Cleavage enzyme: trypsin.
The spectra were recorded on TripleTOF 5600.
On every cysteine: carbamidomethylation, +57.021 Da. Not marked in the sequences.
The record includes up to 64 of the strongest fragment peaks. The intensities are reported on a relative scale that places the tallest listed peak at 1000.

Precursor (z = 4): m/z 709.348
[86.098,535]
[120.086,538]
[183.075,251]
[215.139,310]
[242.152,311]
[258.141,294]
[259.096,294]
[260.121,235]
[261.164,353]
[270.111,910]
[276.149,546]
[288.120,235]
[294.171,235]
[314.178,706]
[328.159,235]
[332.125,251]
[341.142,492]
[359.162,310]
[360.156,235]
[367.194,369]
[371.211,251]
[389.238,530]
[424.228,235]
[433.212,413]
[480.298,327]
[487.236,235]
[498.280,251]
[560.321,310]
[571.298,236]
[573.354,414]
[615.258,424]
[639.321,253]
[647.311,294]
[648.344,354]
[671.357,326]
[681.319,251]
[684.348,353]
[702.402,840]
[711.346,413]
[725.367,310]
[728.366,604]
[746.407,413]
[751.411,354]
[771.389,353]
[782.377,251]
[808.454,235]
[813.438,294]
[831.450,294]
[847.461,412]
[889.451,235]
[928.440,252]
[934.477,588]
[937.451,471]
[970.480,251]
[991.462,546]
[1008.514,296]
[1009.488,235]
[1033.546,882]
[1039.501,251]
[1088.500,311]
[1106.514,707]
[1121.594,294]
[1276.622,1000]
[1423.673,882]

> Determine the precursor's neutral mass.
Mass (neutral) 2833.363 Da, computed as (m/z − 1.00728) × 4.

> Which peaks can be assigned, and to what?
86.098 (Imm-L/I), 183.075 (b2-H2O), 242.152 (int(QL)), 258.141 (y2-H2O), 260.121 (a3), 270.111 (b3-H2O), 288.120 (b3), 341.142 (b4-H2O), 359.162 (b4), 389.238 (y3), 433.212 (int(FGLD)), 487.236 (y8-H2O^2), 573.354 (y5), 702.402 (y6), 728.366 (b7), 782.377 (b8-NH3), 813.438 (y7-H2O), 831.450 (y7), 889.451 (y15^2), 928.440 (b9), 991.462 (y8), 1009.488 (y17-H2O^2), 1088.500 (y9-H2O), 1106.514 (y9), 1276.622 (y11), 1423.673 (y12)

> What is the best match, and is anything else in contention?
[+42.0106]-SASAQQLAEELQIFGLDCEEALIEK (confidence 0.99)

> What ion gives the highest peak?
The ion observed at m/z 1276.622 is y11. It represents the last 11 residues (GLDCEEALIEK), charge 1+.